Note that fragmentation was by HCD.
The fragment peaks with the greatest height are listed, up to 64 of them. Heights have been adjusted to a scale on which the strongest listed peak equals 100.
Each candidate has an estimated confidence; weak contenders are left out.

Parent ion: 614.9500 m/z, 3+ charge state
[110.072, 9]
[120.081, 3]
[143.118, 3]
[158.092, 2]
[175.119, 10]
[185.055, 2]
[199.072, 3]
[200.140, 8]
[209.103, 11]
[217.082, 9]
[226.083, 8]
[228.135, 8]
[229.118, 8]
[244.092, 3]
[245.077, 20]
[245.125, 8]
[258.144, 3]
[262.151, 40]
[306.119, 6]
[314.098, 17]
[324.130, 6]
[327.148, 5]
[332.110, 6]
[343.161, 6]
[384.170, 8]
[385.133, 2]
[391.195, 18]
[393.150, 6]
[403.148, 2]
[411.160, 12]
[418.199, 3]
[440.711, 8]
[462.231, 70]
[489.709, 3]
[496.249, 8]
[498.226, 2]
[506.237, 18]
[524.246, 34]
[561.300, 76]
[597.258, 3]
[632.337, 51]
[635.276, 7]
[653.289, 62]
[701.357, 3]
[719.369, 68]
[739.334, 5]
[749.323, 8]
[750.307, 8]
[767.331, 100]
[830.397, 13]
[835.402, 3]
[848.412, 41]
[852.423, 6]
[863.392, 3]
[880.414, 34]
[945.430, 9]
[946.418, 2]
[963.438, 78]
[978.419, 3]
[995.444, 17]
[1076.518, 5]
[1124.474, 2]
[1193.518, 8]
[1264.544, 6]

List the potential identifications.
  HADSLENIDESAVAESR (90%)

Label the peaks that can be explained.
175.119 -> y1, 262.151 -> y2, 391.195 -> y3, 462.231 -> y4, 561.300 -> y5, 632.337 -> y6, 719.369 -> y7, 848.412 -> y8, 963.438 -> y9, 1076.518 -> y10, 209.103 -> b2, 324.130 -> b3, 411.160 -> b4, 524.246 -> b5, 653.289 -> b6, 327.148 -> b6²⁺, 767.331 -> b7, 384.170 -> b7²⁺, 880.414 -> b8, 440.711 -> b8²⁺, 995.444 -> b9, 498.226 -> b9²⁺, 158.092 -> y1-NH3, 245.125 -> y2-NH3, 701.357 -> y7-H2O, 830.397 -> y8-H2O, 945.430 -> y9-H2O, 946.418 -> y9-NH3, 306.119 -> b3-H2O, 393.150 -> b4-H2O, 506.237 -> b5-H2O, 635.276 -> b6-H2O, 749.323 -> b7-H2O, 750.307 -> b7-NH3, 863.392 -> b8-NH3, 978.419 -> b9-NH3, 489.709 -> b9-NH3²⁺, 1193.518 -> b11-H2O, 597.258 -> b11-H2O²⁺, 1264.544 -> b12-H2O, 496.249 -> a5, 739.334 -> a7, 852.423 -> a8, 199.072 -> internal ES-H2O, 200.140 -> internal NI-CO, 217.082 -> internal ES, 226.083 -> internal EN-H2O, 228.135 -> internal NI, 229.118 -> internal ID, 244.092 -> internal EN, 245.077 -> internal DE, 258.144 -> internal SAV, 314.098 -> internal DES-H2O, 332.110 -> internal DES, 343.161 -> internal NID, 403.148 -> internal DESA, 110.072 -> Imm-H